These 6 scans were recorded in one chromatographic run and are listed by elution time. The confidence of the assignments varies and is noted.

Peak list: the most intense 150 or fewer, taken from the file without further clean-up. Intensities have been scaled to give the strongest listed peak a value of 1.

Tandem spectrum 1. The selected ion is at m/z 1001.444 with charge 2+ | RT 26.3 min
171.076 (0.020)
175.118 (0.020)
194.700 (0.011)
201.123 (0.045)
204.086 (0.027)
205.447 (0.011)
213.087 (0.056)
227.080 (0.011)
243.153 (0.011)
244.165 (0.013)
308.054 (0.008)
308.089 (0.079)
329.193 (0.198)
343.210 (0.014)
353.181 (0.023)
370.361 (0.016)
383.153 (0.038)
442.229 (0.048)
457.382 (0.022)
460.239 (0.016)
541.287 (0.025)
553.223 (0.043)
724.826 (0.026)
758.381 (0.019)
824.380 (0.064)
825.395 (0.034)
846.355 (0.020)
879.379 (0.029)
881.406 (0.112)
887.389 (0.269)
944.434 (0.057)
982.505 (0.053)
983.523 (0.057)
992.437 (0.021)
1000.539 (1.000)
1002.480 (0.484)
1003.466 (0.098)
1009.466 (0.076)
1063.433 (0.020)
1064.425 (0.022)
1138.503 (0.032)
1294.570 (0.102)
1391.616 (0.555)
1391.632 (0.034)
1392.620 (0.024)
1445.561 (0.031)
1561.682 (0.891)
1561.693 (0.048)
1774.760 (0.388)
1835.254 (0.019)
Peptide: DIPDP[+15.9949]GPP[+15.9949]GDQGP[+15.9949]P[+15.9949]GPDGPR
P(correct): 0.35
Runners-up: DIPDP[+15.9949]GPP[+15.9949]GDQGPP[+15.9949]GP[+15.9949]DGPR - 0.35
The doubt is over which residue is modified.
Matched peaks (first sequence):
171.076 → internal P[+15.9949]G
175.118 → y_1
201.123 → a_2
213.087 → internal PD
329.193 → y_3
383.153 → internal PDP[+15.9949]G
553.223 → internal P[+15.9949]GPP[+15.9949]GD
724.826 → y_15(2+)
824.380 → y_8
881.406 → y_9
887.389 → y_18(2+)
992.437 → precursor-H2O(2+)
1009.466 → y_10
1294.570 → y_13
1391.616 → y_14
1392.620 → y_14 iso1
1561.682 → y_16

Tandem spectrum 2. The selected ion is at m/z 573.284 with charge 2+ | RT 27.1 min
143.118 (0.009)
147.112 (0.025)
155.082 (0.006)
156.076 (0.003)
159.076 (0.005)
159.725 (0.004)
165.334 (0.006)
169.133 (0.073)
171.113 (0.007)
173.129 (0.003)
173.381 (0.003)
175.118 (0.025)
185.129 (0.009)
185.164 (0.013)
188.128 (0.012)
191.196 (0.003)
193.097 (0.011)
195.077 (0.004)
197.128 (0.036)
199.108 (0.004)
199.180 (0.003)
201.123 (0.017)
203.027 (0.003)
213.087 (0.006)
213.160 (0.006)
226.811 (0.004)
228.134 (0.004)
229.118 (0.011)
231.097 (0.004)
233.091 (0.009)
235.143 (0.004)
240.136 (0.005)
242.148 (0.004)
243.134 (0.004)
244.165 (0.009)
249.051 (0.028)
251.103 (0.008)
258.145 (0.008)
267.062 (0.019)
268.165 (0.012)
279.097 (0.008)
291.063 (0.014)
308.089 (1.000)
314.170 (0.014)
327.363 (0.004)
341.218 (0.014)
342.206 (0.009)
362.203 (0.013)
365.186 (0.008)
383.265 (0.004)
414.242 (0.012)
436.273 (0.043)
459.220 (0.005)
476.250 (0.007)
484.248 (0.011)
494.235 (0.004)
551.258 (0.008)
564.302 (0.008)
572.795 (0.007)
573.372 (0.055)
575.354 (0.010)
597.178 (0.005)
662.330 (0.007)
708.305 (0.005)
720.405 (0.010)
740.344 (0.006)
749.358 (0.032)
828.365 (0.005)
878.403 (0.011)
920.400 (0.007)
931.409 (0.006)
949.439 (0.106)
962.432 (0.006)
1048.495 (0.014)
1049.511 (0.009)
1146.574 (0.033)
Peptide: PVAESWNSQK
P(correct): 0.99
Runners-up: none
Species: Homo sapiens
Matched peaks:
147.112 → y_1
169.133 → a_2
197.128 → b_2
258.145 → y_2-NH3
268.165 → b_3
362.203 → y_3
459.220 → y_4-NH3
476.250 → y_4
484.248 → b_5
662.330 → y_5
749.358 → y_6
878.403 → y_7
931.409 → y_8-H2O
949.439 → y_8
1048.495 → y_9

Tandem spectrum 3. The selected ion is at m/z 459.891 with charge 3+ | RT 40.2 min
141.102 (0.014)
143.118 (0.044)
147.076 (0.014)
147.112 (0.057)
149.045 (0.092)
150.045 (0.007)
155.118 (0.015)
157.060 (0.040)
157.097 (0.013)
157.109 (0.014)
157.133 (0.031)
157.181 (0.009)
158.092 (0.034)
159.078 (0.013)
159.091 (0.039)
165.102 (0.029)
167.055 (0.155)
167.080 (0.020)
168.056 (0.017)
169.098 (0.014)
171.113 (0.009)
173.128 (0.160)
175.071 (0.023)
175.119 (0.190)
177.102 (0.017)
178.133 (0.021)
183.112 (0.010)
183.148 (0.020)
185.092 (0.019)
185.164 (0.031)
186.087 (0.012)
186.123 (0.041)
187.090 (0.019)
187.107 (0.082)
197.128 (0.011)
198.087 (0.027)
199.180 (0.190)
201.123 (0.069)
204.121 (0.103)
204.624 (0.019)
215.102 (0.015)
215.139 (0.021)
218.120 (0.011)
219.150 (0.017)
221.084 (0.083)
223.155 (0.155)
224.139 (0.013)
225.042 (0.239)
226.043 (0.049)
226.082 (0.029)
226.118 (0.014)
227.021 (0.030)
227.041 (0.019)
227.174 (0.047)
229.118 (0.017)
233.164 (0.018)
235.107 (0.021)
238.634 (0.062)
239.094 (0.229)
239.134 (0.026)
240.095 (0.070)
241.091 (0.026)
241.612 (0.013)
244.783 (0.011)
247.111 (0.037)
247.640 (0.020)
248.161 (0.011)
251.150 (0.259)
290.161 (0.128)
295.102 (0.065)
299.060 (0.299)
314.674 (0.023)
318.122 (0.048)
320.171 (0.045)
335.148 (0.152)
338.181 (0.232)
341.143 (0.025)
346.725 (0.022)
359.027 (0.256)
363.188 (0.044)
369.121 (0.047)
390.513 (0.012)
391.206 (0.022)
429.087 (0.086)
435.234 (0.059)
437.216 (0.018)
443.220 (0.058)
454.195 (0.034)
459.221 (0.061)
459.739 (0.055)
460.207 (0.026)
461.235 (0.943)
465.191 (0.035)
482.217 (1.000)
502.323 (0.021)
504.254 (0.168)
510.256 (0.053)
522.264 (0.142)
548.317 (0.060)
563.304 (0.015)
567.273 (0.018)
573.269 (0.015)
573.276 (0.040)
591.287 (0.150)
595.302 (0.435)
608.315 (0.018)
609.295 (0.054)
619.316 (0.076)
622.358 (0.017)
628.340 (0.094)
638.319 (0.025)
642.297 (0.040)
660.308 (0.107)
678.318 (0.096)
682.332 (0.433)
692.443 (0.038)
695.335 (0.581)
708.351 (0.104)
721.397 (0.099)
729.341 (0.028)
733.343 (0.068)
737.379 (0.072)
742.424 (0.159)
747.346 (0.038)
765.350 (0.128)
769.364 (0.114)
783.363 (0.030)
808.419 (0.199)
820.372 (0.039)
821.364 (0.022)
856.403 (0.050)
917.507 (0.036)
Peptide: HISPSSSSLFC[+57.0215]R
P(correct): 0.99
Runners-up: none
Species: Homo sapiens
Matched peaks:
147.076 → internal SS-CO
157.060 → internal SS-H2O
157.097 → internal SP-CO
157.109 → y_1-H2O
158.092 → y_1-NH3
167.080 → internal SP-H2O
173.128 → internal IS-CO
175.071 → internal SS
175.119 → y_1
183.112 → internal IS-H2O
185.092 → internal SP
201.123 → internal IS
218.120 → b_4(2+)
223.155 → a_2
241.612 → y_3(2+)
251.150 → b_2
318.122 → y_2-NH3
320.171 → b_3-H2O
335.148 → y_2
338.181 → b_3
435.234 → b_4
465.191 → y_3-NH3
482.217 → y_3
504.254 → b_5-H2O
522.264 → b_5
591.287 → b_6-H2O
595.302 → y_4
609.295 → b_6
678.318 → b_7-H2O
682.332 → y_5
765.350 → b_8-H2O
769.364 → y_6
783.363 → b_8
856.403 → y_7

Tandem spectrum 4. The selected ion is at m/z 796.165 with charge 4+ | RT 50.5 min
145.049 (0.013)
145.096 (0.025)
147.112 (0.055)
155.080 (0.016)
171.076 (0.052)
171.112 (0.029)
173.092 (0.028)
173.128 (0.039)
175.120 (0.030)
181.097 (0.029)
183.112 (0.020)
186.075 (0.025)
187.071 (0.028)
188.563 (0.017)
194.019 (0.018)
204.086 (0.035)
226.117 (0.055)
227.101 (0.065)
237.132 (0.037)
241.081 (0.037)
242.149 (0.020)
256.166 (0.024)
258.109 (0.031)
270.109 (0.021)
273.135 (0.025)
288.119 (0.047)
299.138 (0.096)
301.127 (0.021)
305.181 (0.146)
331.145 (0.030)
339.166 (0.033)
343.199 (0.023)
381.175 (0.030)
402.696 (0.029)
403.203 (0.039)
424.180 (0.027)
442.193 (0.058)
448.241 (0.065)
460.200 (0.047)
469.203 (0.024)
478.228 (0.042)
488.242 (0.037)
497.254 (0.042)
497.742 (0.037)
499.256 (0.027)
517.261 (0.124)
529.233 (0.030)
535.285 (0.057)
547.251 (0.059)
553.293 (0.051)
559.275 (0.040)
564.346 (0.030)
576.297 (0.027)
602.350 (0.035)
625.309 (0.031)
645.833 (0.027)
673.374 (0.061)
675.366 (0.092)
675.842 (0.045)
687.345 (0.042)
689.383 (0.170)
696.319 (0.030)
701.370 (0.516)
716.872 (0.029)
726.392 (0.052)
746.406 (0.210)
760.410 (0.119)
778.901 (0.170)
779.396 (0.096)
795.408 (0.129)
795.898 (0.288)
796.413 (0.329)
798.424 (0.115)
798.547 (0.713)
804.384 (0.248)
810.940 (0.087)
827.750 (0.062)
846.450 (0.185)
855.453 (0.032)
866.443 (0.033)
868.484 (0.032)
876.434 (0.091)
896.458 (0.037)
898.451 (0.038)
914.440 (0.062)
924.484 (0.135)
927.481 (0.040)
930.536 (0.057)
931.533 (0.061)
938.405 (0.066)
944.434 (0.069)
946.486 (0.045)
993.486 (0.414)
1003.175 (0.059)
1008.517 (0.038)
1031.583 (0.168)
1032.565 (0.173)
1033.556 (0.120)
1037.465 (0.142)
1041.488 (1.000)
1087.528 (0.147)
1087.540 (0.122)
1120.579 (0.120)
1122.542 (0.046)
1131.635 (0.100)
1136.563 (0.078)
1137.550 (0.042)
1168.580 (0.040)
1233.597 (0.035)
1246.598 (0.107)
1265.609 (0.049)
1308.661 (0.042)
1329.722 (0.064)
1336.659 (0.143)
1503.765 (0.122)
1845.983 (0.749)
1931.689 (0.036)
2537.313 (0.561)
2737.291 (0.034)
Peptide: TARPFGAPPPADSAPQQN[+0.9840]GQPLRPLVPDASK
P(correct): 0.60
Runners-up: TARPFGAPPPADSAPQQ[+0.9840]NGQPLRPLVPDASK - 0.25
The doubt is over which residue is modified.
Species: Homo sapiens
Matched peaks (first sequence):
145.096 → a_2
147.112 → y_1
155.080 → b_2-H2O
173.092 → b_2
226.117 → internal GAP
305.181 → y_3
381.175 → internal PPAD
442.193 → internal PADSA
448.241 → b_9(2+)
469.203 → internal PQQN[+0.9840]
478.228 → internal PPPAD
499.256 → y_5-H2O
517.261 → y_5
673.374 → a_7
701.370 → b_7
798.424 → b_8
810.940 → y_15(2+)
827.750 → y_24(3+)
866.443 → y_16-NH3(2+)
1308.661 → a_14
1336.659 → b_14
1845.983 → y_17

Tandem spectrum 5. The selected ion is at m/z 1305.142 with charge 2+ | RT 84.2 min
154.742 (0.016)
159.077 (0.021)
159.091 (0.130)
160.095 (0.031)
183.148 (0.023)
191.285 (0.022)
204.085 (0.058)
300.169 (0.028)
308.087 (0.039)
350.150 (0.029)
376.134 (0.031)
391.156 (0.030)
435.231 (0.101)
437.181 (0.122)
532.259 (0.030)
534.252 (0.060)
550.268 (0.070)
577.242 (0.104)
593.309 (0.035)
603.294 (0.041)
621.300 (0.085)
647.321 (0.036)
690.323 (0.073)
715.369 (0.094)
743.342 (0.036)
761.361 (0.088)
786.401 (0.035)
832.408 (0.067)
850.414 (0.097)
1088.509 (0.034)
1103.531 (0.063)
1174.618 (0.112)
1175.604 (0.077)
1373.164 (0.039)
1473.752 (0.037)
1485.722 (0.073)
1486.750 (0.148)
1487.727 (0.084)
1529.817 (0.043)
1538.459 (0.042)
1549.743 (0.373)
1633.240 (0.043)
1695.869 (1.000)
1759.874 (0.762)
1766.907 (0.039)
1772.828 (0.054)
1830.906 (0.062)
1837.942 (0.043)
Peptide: SYWLASAAPLPMM[+15.9949]PLSEEAIRPY
P(correct): 0.55
Runners-up: SYWLASAAPLPM[+15.9949]MPLSEEAIRPY - 0.30; SYWLASAAPLP[+15.9949]MMPLSEEAIRPY - 0.05
The doubt is over which residue is modified.
Species: Homo sapiens
Matched peaks (first sequence):
159.077 → internal AS
159.091 → imm. W
160.095 → imm. W iso1
300.169 → internal WL
350.150 → internal YW
376.134 → internal PMM[+15.9949]
435.231 → y_3
437.181 → b_3
532.259 → b_4-H2O
550.268 → b_4
593.309 → a_5
603.294 → b_5-H2O
621.300 → b_5
690.323 → b_6-H2O
761.361 → b_7-H2O
832.408 → b_8-H2O
850.414 → b_8
1174.618 → y_10
1549.743 → y_13
1695.869 → y_15-CH4SO
1759.874 → y_15
1766.907 → y_16-CH4SO
1830.906 → y_16
1837.942 → y_17-CH4SO

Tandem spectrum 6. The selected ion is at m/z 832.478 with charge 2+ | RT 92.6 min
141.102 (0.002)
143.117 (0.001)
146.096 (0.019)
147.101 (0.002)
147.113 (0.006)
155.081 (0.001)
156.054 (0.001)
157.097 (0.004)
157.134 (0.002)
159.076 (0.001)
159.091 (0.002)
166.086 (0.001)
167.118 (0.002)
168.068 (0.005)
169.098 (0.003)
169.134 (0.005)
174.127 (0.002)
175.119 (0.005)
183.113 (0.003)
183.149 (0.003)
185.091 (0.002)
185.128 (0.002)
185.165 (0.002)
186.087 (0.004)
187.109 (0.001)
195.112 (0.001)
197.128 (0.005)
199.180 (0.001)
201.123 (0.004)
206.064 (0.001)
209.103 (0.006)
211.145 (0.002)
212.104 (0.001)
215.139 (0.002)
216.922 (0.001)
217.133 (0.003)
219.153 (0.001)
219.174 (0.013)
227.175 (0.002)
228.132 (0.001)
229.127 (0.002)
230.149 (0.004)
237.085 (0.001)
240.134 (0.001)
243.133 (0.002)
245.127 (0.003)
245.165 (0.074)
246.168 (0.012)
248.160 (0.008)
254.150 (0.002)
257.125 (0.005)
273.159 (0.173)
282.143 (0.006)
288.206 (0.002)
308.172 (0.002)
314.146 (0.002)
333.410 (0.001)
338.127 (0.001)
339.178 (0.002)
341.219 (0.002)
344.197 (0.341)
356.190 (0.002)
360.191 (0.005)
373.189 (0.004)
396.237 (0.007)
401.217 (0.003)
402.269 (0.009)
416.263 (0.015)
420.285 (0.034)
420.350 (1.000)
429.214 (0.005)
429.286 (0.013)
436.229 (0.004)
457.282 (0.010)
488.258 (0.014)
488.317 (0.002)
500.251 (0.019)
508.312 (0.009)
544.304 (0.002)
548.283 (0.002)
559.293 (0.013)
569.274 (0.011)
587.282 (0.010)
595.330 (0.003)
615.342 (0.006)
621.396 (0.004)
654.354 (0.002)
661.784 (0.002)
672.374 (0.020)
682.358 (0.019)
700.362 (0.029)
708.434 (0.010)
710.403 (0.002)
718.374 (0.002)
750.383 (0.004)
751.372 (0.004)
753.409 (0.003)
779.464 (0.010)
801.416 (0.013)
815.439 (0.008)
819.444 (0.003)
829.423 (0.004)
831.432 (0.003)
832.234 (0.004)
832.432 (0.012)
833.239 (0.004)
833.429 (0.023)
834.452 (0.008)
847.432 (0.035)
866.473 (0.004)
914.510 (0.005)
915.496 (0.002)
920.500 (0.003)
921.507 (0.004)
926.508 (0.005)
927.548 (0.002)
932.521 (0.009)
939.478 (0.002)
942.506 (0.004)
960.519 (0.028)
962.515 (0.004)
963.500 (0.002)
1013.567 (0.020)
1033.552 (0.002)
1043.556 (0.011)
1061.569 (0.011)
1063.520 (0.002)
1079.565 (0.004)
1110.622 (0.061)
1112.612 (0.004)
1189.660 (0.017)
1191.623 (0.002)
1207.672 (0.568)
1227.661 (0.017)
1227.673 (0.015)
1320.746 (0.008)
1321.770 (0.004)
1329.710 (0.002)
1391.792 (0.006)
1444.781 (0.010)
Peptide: [+26.0157]-VFAIPPSFASIFLTK
P(correct): 0.85
Runners-up: none
Matched peaks:
147.113 → y_1
157.097 → internal PS-CO
157.134 → internal AI-CO
159.076 → internal AS
167.118 → internal PP-CO
183.113 → internal SI-H2O
183.149 → internal IP-CO
185.091 → internal PS
185.128 → internal AI
195.112 → internal PP
197.128 → internal LT-H2O
201.123 → internal SI
211.145 → internal IP
215.139 → internal LT
230.149 → y_2-H2O
245.165 → a_2
246.168 → a_2 iso1
248.160 → y_2
273.159 → b_2
282.143 → internal PPS
344.197 → b_3
429.214 → internal PPSF
429.286 → a_4
457.282 → b_4
500.251 → internal PPSFA
508.312 → y_4
587.282 → internal PPSFAS
595.330 → y_11-H2O(2+)
621.396 → y_5
708.434 → y_6
779.464 → y_7
1013.567 → y_9
1043.556 → b_10
1110.622 → y_10
1189.660 → y_11-H2O
1207.672 → y_11
1320.746 → y_12
1391.792 → y_13

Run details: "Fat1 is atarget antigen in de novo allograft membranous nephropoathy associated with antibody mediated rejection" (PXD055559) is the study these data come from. Material from Homo sapiens was analysed. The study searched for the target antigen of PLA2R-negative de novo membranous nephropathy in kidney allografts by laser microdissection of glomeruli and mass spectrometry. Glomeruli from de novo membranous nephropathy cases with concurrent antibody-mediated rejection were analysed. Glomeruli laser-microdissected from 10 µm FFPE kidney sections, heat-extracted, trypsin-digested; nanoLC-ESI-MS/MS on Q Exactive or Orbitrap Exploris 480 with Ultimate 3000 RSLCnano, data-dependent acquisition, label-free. Sample conditions: material: kidney allograft glomeruli (laser-microdissected, FFPE). The proteins were cleaved with trypsin.